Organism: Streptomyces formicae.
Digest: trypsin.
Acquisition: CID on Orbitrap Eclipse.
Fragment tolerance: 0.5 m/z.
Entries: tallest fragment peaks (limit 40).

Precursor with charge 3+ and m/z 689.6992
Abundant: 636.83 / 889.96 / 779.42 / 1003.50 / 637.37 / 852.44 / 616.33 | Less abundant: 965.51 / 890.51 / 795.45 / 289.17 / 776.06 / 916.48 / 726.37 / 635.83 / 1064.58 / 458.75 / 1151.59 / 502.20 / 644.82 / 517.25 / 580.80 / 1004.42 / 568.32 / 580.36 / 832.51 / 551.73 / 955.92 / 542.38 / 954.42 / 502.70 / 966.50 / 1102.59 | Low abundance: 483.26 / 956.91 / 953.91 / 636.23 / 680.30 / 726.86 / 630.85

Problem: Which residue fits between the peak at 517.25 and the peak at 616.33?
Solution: Observed 99.08, residue mass 99.07, matched to valine (V).

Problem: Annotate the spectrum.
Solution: 289.17 is y3 +GGR, 517.25 is y5 +LD, 616.33 is y6 +V, 779.42 is y7 +Y, 916.48 is y8 +H, 458.75 is y8^2, 1003.50 is y9 +S, 502.20 is y9^2, 1102.59 is y10 +V, 551.73 is y10^2, 636.83 is y12^2 +GL, 680.30 is b3 +[TMTpro]-EFV, 795.45 is b4 +D, 852.44 is b5 +G, 965.51 is b6 +L, 483.26 is b6^2, 1064.58 is b7 +V, 1151.59 is b8 +S, 644.82 is b9^2 +H, 726.37 is b10^2 +Y, 776.06 is b11^2 +V, 832.51 is b12^2 +L, 889.96 is b13^2 +D, 635.83 is b9-H2O^2, 966.50 is b6 isotope, 1004.42 is y9 isotope

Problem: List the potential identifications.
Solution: [TMTpro]-EFVDGLVSHYVLDGGR
Conf.: 99%

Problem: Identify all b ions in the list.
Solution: b3, b4, b5, b6, b7, b8, b9, b10, b11, b12 and b13.

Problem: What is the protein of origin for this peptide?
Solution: Serine/threonine protein phosphatase (KY5_6116, A0A291QI31), residues 306 to 321.

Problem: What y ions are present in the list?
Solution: y3, y5, y6, y7, y8, y9, y10 and y12.

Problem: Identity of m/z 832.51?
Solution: Ion b12^2 is the peak at m/z 832.51: the first 12 residues (EFVDGLVSHYVL), charge 2+.